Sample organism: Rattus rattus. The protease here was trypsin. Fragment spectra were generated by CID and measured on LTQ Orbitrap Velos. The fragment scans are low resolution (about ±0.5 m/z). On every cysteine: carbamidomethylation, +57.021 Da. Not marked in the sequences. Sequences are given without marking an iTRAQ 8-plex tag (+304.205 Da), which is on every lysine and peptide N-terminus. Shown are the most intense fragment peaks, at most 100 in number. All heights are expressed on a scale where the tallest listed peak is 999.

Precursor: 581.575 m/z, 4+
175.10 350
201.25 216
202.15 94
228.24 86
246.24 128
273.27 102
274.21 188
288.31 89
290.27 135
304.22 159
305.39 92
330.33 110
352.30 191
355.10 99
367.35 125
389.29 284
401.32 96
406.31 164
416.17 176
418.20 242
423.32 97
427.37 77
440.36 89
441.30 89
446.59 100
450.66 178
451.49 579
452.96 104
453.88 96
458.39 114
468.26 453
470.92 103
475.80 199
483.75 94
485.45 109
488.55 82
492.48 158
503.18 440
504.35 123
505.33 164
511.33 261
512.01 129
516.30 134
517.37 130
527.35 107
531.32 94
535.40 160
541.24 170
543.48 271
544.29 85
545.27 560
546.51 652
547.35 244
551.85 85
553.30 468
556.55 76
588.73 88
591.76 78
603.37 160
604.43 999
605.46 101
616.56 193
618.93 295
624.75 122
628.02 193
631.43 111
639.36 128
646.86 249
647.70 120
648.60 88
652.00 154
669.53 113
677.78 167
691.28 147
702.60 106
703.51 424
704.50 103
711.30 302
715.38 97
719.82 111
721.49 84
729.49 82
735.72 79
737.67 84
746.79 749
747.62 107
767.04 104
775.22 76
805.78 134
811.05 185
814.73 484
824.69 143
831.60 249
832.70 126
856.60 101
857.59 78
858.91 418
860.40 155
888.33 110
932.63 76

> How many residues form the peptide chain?
Length: 16 residues.

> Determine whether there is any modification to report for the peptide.
Modifications to report: none.

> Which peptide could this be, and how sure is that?
  EAVVQAEEAAAEITRK, 0.90

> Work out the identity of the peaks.
604.43 = b3; 746.79 = y11++; 451.49 = y1; 703.51 = b4; 858.91 = b14++; 711.30 = y10++; 831.60 = b5; 616.56 = b9++; 811.05 = y12++; 406.31 = a1; 505.33 = b2; 652.00 = b10++; 832.70 = b5 iso1; 704.50 = b4 iso1; 605.46 = b3 iso1; 932.63 = y5-H2O

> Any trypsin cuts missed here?
It contains 1, located after R15.

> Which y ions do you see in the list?
y1, y10, y11 and y12.